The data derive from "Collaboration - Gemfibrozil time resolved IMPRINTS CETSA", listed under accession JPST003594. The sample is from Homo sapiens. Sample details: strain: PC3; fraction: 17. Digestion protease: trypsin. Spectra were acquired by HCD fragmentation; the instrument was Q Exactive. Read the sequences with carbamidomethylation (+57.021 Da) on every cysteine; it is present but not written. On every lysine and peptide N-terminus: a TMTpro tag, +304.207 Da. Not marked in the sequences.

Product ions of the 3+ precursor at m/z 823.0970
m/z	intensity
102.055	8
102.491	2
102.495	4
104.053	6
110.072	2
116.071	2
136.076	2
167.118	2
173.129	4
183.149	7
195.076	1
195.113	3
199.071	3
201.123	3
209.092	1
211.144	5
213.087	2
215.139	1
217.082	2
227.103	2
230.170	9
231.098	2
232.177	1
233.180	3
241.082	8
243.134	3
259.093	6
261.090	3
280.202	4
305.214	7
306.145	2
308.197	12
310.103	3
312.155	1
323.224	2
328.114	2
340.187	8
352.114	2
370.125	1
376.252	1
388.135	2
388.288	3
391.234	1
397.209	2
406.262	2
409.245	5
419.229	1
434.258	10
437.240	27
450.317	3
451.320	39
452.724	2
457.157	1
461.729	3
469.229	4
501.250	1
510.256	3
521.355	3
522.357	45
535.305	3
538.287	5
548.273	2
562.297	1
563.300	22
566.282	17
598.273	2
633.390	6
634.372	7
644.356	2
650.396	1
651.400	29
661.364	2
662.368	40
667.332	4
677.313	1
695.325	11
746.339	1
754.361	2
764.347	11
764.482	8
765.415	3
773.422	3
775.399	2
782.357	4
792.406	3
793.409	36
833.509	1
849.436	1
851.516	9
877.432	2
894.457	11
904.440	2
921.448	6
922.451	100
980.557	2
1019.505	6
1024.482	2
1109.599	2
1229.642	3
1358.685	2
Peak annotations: 451.320 y1 | 522.357 y2 | 651.400 y3 | 764.482 y4 | 851.516 y5 | 980.557 y6 | 1109.599 y7 | 773.422 y11²⁺ | 434.258 b1 | 563.300 b2 | 662.368 b3 | 793.409 b4 | 922.451 b5 | 1019.505 b6 | 1229.642 b8 | 1358.685 b9 | 633.390 y3-H2O | 833.509 y5-H2O | 894.457 y13-H2O²⁺ | 644.356 b3-H2O | 775.399 b4-H2O | 904.440 b5-H2O | 406.262 a1 | 535.305 a2 | 634.372 a3 | 765.415 a4 | 167.118 internal PP-CO | 173.129 internal SL-CO | 183.149 internal PL-CO | 195.113 internal PP | 199.071 internal ES-H2O | 201.123 internal SL | 209.092 internal EP-H2O | 211.144 internal PL | 215.139 internal LE-CO | 217.082 internal ES | 227.103 internal EP | 231.098 internal EE-CO | 241.082 internal EE-H2O | 243.134 internal LE | 259.093 internal EE | 261.090 internal ME | 308.197 internal PPL | 340.187 internal PLE | 370.125 internal EEE-H2O | 388.135 internal EEE | 437.240 internal EPPL | 469.229 internal PLEE | 566.282 internal PPLEE | 598.273 internal PLEEE | 695.325 internal PPLEEE | 102.055 imm. E | 104.053 imm. M | 305.214 intact tag
Peptide call: EEVMEPPLEEESLEAK, probability 99%
Modified residues: only the fixed ones | Precursor mass error: -0.2 ppm | Share of listed intensity explained: 82% | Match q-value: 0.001 | Taxon: Homo sapiens | Observed mass: 2466.269 Da | Residues the ladder does not order: P7-L8